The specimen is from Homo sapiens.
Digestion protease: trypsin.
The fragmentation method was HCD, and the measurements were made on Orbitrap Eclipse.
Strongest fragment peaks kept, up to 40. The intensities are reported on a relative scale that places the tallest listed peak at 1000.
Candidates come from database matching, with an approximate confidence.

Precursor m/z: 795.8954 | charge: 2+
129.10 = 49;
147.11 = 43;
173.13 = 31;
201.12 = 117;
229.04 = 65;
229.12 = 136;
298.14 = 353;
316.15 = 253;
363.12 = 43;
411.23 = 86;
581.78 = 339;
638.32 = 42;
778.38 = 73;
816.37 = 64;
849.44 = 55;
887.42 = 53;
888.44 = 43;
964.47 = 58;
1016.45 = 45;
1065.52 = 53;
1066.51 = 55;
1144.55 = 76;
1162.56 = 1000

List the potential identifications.
DLSIPTDASSEKAEK
Confidence: 99%

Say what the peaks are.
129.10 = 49 y1-H2O;
147.11 = 43 y1;
173.13 = 31 ?;
201.12 = 117 a2;
229.04 = 65 ?;
229.12 = 136 b2;
298.14 = 353 b3-H2O;
316.15 = 253 b3;
363.12 = 43 ?;
411.23 = 86 b4-H2O;
581.78 = 339 y11(2+);
638.32 = 42 y12(2+);
778.38 = 73 ?;
816.37 = 64 ?;
849.44 = 55 y8;
887.42 = 53 ?;
888.44 = 43 ?;
964.47 = 58 y9;
1016.45 = 45 ?;
1065.52 = 53 y10;
1066.51 = 55 ?;
1144.55 = 76 y11-H2O;
1162.56 = 1000 y11

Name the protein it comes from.
Microtubule-associated protein 2 (MAP2, P11137), residues 1003 to 1017.

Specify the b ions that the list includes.
b2 and b3.